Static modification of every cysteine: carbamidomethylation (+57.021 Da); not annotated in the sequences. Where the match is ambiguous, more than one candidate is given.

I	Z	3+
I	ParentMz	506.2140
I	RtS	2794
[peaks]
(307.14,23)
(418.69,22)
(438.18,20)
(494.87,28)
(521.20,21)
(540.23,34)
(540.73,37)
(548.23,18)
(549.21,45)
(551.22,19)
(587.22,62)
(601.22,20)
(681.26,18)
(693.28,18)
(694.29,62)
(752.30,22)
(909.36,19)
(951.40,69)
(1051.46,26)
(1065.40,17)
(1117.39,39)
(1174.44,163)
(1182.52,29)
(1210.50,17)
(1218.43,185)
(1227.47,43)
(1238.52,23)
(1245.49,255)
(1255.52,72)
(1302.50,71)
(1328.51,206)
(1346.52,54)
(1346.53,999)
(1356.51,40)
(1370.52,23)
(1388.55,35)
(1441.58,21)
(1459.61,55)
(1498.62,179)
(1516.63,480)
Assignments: 307.14 = y2 +CK, 438.18 = y3 +M, 681.26 = y5 +DQ, 752.30 = y6 +A, 1174.44 = y10, 1245.49 = y11 +A, 1346.53 = y12 +T, 1459.61 = y13 +L, 694.29 = b7, 951.40 = b10 +AAD, 1210.50 = b12 +QM, 1370.52 = b13 +C, 548.23 = y4-H2O, 549.21 = y4-NH3, 1227.47 = y11-H2O, 1328.51 = y12-H2O, 1441.58 = y13-H2O, 1516.63 = precursor
Sequences that fit:
1. GLTAAIEAADQMCK plus a calcium ion in place of two protons (+37.947 Da), site not determined 0.90

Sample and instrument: Protein digestion was performed with trypsin.